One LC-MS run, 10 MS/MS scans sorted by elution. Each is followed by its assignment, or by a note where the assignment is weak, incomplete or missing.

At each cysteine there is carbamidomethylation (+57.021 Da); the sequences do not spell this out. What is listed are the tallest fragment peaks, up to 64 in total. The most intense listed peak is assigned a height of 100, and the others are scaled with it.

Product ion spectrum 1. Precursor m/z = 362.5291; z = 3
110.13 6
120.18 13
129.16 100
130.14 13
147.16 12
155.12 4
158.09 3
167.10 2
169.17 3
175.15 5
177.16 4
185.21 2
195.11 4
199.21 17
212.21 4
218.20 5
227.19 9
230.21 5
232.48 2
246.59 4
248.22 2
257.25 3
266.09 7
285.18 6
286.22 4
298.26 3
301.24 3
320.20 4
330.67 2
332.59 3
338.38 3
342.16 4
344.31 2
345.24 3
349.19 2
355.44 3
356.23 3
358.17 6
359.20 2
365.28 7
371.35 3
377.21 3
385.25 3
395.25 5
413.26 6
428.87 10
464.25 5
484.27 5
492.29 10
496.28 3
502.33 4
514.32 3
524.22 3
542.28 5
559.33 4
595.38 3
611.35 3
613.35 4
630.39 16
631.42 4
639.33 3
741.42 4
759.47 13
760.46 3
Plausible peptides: none found

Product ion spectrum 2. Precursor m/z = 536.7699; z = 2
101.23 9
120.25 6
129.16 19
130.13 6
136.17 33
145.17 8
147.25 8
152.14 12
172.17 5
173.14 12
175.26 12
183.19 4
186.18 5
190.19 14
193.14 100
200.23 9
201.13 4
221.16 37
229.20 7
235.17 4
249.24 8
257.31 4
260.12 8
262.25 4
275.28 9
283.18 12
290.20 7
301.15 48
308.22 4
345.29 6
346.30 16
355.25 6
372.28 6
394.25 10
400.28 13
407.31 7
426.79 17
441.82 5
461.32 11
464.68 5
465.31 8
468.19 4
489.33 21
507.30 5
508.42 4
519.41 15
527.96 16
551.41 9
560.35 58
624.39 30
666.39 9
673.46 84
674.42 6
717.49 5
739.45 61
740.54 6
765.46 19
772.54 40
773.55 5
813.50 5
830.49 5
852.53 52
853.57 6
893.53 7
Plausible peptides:
#1 GYLDYDAKK | very strong
Cleavages seen: 7 of 8
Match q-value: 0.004
Peak assignments: 129.16 (y1-H2O), 136.17 (immonium Y), 147.25 (y1), 193.14 (a2), 221.16 (b2), 257.31 (y2-H2O), 275.28 (y2), 346.30 (y3), 426.79 (y7^2), 461.32 (y4), 527.96 (precursor-H2O^2), 624.39 (y5), 739.45 (y6), 740.54 (y6 isotope), 852.53 (y7), 853.57 (y7 isotope)

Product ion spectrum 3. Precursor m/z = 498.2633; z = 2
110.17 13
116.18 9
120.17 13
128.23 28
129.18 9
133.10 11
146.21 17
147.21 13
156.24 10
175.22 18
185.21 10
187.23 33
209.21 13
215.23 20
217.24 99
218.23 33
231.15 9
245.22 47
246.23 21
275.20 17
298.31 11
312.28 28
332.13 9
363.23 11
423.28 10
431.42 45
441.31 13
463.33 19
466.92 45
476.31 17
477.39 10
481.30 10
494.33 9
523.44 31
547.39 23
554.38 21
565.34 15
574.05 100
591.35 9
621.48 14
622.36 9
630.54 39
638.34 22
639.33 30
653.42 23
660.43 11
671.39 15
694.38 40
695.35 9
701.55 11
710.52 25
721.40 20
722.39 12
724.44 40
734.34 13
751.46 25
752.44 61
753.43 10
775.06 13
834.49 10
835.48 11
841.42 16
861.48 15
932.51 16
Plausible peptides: no peptide assigned

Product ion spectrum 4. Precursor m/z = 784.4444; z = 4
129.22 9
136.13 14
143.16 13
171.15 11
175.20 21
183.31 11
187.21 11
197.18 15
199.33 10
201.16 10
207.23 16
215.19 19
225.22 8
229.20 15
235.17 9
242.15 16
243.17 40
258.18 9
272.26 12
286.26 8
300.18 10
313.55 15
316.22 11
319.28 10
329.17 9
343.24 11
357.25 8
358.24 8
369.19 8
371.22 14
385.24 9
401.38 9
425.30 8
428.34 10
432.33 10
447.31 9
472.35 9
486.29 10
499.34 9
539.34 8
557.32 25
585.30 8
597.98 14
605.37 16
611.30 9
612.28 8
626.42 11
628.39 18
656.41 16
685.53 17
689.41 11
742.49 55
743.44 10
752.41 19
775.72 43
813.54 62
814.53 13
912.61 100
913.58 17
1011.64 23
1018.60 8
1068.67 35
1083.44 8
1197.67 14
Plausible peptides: unidentified

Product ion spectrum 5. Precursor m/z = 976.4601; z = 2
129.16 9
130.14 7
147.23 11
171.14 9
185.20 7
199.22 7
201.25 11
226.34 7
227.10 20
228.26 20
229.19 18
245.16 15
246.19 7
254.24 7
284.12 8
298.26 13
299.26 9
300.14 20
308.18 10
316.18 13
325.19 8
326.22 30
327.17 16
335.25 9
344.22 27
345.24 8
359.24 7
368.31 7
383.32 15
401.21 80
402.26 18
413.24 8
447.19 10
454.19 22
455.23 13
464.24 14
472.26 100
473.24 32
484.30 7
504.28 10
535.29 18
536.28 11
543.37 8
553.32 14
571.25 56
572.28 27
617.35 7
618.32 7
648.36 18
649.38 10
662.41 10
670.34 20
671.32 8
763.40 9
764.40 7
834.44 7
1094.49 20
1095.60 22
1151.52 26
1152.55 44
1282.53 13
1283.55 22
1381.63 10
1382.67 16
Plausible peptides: unknown

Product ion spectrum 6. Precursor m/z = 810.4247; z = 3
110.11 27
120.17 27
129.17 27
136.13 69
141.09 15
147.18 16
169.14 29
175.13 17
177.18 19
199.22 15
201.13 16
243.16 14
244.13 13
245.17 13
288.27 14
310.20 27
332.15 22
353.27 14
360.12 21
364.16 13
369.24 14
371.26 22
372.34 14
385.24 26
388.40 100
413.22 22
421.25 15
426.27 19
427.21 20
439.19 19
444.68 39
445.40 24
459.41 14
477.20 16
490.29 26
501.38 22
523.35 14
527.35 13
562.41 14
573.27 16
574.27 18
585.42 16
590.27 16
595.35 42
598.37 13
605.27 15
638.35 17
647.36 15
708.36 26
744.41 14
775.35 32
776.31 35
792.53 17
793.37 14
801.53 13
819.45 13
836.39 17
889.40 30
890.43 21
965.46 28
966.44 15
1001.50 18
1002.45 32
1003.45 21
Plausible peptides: unidentified

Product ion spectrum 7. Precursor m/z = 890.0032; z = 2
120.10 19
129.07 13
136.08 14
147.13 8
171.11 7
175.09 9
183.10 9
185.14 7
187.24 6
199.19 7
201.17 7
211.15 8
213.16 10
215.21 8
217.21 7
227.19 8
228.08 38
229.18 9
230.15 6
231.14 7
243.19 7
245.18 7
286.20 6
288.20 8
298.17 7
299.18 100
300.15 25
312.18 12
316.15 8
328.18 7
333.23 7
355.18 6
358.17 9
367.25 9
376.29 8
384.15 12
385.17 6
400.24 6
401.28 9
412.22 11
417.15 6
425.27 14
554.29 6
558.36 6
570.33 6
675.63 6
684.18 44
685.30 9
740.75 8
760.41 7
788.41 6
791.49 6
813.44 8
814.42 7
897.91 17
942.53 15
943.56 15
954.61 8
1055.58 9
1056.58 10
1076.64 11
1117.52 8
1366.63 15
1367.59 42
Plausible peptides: unknown

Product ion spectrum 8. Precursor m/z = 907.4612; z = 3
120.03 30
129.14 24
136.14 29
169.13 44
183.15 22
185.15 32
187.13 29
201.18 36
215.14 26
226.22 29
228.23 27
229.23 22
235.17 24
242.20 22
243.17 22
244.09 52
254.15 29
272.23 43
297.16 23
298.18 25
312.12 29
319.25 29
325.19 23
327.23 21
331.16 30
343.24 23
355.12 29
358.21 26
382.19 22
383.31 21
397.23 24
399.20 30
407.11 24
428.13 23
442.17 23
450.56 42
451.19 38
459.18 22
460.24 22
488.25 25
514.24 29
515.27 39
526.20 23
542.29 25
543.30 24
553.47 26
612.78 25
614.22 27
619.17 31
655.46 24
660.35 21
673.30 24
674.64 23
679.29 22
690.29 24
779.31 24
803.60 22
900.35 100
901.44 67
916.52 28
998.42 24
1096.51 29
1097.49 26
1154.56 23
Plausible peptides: unknown

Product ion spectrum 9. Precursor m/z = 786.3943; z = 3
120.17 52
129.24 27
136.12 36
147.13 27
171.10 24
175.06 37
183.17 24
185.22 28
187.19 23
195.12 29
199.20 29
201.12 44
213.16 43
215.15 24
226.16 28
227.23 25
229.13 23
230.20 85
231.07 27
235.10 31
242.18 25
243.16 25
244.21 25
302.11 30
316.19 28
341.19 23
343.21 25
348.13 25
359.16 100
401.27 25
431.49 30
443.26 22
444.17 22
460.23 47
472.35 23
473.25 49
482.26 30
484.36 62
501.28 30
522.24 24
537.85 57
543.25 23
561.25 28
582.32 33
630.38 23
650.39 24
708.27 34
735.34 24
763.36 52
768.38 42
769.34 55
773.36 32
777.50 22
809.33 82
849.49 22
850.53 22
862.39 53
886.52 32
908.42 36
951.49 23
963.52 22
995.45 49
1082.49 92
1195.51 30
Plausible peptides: no reliable match

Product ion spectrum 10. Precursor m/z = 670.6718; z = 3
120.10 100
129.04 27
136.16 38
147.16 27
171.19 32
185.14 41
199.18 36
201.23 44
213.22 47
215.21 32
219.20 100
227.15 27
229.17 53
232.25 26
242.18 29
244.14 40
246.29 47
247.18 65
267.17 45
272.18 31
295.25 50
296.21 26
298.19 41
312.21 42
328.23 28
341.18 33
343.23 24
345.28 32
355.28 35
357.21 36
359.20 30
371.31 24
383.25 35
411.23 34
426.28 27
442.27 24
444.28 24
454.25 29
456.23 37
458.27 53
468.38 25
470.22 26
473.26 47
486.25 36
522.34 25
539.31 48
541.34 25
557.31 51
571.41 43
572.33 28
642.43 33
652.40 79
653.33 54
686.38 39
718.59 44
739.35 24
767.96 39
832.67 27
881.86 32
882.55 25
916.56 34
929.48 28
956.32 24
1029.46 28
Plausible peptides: no confident match

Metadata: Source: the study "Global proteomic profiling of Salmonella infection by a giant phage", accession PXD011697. Sample species: Salmonella phage SPN3US. Sample conditions: material: cells; medium: M9CA medium with glucose. The sample was digested using trypsin. The experiment used Orbitrap Fusion Lumos as its mass spectrometer. Fragment m/z values are accurate only to about 0.5.